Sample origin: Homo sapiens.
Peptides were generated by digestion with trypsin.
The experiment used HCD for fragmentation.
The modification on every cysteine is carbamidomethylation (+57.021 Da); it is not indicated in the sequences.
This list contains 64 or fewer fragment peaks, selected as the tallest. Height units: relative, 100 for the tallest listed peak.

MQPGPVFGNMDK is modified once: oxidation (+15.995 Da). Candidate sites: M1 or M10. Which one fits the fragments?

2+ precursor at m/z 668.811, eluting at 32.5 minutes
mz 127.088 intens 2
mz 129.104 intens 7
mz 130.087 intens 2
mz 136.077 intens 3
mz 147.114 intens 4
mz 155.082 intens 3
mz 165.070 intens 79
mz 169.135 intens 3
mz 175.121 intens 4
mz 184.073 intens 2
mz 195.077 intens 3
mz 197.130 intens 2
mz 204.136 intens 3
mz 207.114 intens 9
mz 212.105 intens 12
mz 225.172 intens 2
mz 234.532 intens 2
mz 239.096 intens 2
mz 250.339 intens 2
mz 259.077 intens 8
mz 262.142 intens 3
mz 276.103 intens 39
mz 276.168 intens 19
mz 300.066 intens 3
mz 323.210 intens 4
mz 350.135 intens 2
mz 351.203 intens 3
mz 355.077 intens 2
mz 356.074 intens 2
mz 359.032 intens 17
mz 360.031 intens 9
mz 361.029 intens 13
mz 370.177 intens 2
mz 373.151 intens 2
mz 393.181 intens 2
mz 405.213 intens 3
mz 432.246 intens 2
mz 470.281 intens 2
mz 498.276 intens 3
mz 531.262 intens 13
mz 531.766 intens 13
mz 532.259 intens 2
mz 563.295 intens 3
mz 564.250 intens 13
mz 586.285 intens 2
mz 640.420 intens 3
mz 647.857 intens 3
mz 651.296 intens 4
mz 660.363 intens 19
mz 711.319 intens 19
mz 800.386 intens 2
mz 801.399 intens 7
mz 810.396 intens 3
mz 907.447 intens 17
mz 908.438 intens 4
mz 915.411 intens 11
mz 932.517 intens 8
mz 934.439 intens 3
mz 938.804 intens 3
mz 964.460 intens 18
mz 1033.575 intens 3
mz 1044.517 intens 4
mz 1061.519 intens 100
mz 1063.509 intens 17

The fragment evidence, b2 at 276.103, y6 at 711.319 and y10 at 1061.519, agrees with M1 but not with M10. So it is M1: M(ox)QPGPVFGNMDK.

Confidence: 99%
Annotated peaks: 127.088 (internal PG-CO), 129.104 (y1-H2O), 130.087 (y1-NH3), 147.114 (y1), 155.082 (internal PG), 169.135 (internal PV-CO), 197.130 (internal PV), 212.105 (b2-CH4SO), 259.077 (b2-NH3), 262.142 (y2), 276.103 (b2), 351.203 (internal PGPV), 393.181 (y3), 498.276 (internal PGPVF), 531.262 (y10++), 531.766 (y10++ iso1), 564.250 (y5), 586.285 (y11-H2O++), 711.319 (y6), 810.396 (y7), 907.447 (y8), 964.460 (y9), 1061.519 (y10)